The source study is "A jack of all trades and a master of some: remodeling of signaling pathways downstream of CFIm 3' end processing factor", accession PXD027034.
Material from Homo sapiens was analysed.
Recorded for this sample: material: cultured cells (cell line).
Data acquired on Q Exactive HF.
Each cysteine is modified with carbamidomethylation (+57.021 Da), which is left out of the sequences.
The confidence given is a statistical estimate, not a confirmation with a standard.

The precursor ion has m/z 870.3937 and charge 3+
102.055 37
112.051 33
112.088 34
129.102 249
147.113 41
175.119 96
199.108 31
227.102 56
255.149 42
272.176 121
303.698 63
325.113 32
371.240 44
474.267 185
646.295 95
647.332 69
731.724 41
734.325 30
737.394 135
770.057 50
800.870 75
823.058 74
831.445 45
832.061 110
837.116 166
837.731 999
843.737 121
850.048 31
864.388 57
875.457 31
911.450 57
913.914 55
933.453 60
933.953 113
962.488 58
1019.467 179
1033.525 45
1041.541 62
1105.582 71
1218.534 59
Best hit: no confident match
Measured neutral mass: 2608.159 Da